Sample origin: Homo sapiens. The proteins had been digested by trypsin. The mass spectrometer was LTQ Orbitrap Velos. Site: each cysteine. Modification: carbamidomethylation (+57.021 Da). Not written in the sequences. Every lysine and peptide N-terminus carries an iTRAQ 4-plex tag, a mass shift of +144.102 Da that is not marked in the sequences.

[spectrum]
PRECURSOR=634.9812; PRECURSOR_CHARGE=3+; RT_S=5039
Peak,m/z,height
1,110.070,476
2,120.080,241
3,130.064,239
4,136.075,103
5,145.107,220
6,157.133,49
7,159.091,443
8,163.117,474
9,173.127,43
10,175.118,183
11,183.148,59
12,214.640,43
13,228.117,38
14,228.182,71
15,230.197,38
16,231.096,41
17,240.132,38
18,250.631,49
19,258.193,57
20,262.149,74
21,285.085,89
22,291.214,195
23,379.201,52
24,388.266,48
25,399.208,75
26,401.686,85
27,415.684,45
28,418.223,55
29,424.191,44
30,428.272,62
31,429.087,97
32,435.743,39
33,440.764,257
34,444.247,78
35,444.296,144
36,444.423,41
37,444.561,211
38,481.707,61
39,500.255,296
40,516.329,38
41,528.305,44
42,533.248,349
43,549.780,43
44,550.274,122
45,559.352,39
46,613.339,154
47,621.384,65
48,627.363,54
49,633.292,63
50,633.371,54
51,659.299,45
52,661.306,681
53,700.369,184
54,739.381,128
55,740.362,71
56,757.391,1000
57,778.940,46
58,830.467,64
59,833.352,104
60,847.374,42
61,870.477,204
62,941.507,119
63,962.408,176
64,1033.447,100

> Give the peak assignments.
110.070	imm. H
145.107	intact tag
159.091	imm. W
175.118	y1
230.197	a1
250.631	y4^2
258.193	b1
262.149	y2
379.201	y7^2
399.208	y3
418.223	b2
435.743	y8^2
500.255	y4
533.248	b3
613.339	y5
661.306	b4
700.369	y6
739.381	y7-H2O
740.362	y7-NH3
757.391	y7
870.477	y8
941.507	y9
962.408	b6
1033.447	b7

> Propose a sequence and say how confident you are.
ICDQWDALGSLTHSR
Est. probability: 0.99
Could also be: none